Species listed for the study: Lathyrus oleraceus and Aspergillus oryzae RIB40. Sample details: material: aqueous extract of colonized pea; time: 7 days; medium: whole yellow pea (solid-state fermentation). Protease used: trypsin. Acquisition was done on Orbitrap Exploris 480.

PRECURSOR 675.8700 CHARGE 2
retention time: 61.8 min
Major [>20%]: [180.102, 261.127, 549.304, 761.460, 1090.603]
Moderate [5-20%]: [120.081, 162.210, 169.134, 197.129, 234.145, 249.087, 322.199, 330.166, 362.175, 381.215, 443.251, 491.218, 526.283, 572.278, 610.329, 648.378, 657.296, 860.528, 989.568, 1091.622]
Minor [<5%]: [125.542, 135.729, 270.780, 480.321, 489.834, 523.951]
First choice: LM[Oxidation]TEVLVPAFSK
Assignment confidence: 99%
Mass error: -0.8 ppm; Intensity explained: 69%; Cleavages seen: 8 of 11; Organism: Aspergillus oryzae; Neutral mass: 1349.725 Da; Order not shown by the fragments: L1-M2, P8-A9, S11-K12
Peak labels: 234.145 = y2, 381.215 = y3, 549.304 = y5, 648.378 = y6, 761.460 = y7, 860.528 = y8, 989.568 = y9, 1090.603 = y10, 261.127 = b2, 362.175 = b3, 491.218 = b4, 610.329 = y11-H2O++, 197.129 = b2-CH4SO, 572.278 = b5-H2O, 330.166 = internal TEV, 443.251 = internal TEVL, 120.081 = imm. F